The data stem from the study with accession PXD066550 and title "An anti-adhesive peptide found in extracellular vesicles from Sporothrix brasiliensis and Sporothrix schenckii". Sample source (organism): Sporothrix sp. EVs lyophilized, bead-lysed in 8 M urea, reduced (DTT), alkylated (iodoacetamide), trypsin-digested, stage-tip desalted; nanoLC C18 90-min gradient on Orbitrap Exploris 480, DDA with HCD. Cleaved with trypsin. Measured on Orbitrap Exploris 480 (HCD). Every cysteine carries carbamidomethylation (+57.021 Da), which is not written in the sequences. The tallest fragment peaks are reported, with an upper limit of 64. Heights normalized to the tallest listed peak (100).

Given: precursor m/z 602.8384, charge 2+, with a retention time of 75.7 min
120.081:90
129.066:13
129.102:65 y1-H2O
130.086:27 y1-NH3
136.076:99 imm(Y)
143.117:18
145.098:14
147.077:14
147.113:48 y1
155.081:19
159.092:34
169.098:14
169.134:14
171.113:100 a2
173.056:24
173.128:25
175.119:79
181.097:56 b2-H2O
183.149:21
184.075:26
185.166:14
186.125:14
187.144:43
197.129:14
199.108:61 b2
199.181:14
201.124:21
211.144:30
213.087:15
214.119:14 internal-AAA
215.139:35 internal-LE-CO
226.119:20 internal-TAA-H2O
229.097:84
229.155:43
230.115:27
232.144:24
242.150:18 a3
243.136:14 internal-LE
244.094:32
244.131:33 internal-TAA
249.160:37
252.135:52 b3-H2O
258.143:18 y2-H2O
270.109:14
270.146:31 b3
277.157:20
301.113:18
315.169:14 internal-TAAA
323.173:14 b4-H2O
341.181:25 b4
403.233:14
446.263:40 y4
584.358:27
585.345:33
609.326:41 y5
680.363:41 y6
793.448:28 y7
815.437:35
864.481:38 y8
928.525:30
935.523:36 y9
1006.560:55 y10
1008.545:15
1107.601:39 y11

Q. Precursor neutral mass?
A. The neutral mass is 1203.662 Da, from (m/z − 1.00728) × 2.

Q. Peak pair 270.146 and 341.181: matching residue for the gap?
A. Taking the difference yields 71.035, in agreement with alanine (A), residue mass 71.037.

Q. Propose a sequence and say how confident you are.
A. PTAAALAYGLEK - very likely, 90%

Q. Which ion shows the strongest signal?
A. Ion: a2. m/z: 171.113. Corresponds to the first 2 residues (PT), charge 1+, minus CO.

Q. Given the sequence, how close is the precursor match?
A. Referenced to the computed m/z of 602.8322, the error is +10.2 ppm.

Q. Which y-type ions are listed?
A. y1, y4, y5, y6, y7, y8, y9, y10 and y11.

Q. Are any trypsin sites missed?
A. Zero missed sites.